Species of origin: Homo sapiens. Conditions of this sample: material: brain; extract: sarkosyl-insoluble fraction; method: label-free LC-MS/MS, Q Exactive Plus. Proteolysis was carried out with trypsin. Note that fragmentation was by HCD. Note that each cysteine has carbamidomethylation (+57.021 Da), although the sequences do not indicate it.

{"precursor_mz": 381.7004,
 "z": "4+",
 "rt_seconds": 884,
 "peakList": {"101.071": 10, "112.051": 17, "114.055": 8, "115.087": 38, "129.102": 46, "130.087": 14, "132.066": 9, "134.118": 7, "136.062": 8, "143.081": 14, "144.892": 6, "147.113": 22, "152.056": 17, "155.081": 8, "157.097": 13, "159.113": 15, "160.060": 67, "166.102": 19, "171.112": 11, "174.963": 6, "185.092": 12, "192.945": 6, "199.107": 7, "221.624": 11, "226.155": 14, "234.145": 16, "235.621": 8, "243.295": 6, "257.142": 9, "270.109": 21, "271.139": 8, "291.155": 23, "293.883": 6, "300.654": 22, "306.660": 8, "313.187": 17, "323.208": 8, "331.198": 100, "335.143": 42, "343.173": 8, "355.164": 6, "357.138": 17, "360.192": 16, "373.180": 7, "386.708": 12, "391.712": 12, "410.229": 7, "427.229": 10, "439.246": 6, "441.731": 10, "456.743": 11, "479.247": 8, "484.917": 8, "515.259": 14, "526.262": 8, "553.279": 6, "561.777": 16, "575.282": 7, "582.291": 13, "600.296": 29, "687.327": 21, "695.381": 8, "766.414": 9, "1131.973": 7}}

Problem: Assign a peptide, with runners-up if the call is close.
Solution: AAN[+0.9840]RTPPKSPGDPSK
Assignment confidence: strong

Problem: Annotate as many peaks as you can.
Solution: 331.20 is y3 | 129.10 is y1-H2O | 115.09 is a2 | 600.30 is y6 | 300.65 is y6^2+ | 147.11 is y1 | 687.33 is y7 | 270.11 is int PGD | 166.10 is y3^2+ | 313.19 is y3-H2O | 357.14 is int SPGD | 360.19 is b11^3+ | 234.15 is y2 | 130.09 is y1-NH3 | 226.16 is int PK | 515.26 is b5 | 143.08 is b2 | 582.29 is y6-H2O | 157.10 is y3-H2O^2+ | 185.09 is int SP | 456.74 is y9^2+ | 171.11 is int TP-CO | 323.21 is int PPK | 306.66 is b6^2+ | 343.17 is int AN[+0.9840]R | 484.92 is y14^3+ | 155.08 is int PG | 199.11 is int TP | 410.23 is b8-H2O^2+ | 373.18 is int N[+0.9840]RT

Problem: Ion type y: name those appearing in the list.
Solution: y1, y2, y3, y6, y7, y9 and y14.

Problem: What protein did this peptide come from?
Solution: Tubulin polymerization-promoting protein (TPPP, O94811), residues 10 to 24.

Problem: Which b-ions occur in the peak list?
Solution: b2, b5, b6 and b11.

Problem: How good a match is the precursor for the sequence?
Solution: The expected m/z is 381.7008, making the error -1.0 ppm.